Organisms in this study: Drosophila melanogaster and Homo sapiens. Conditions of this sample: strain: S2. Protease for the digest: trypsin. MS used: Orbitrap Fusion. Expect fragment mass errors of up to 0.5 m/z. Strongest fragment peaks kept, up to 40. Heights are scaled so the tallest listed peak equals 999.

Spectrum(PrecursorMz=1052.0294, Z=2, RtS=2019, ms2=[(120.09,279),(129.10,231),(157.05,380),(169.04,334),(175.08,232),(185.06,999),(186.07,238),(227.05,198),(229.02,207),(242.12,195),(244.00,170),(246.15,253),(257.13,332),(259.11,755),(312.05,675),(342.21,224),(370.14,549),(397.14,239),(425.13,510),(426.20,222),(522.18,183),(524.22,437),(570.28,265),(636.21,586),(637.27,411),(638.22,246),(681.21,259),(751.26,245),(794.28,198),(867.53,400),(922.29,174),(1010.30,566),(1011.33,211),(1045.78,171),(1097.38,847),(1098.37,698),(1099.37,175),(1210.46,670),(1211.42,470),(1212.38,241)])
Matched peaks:
m/z 185.06: b2+
m/z 1097.38: y9+
m/z 1098.37: y9+ M+1
m/z 1210.46: y10+
m/z 636.21: y5+
m/z 1010.30: y8+
m/z 370.14: b4+
m/z 1211.42: y10+ M+1
m/z 867.53: y15++
m/z 157.05: a2+ or y1-H2O+
m/z 120.09: immonium F
m/z 681.21: b7+
m/z 246.15: y2+
m/z 751.26: y6+
m/z 175.08: y1+
m/z 342.21: a4+
m/z 1011.33: y8+ M+1
m/z 229.02: y2-NH3+
m/z 794.28: b8+
m/z 242.12: b3+
m/z 522.18: y4+
Candidate: IAGQPVDLVLSC(cam)VDNFEAR
P(correct): 99%
Runners-up: nothing close
Monoisotopic mass: 2102.0466 Da | Precursor mass error: -1.1 ppm | Bond coverage: 13 of 18 | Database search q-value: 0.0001 | Protein match: Ubiquitin-like modifier-activating enzyme 5 (Uba5, Q9VYY3) | Protein positions: 170-188 | Taxon: Drosophila melanogaster | Residues whose order the peaks leave open: I1-A2, P5-D7, C12-V13, F16-E17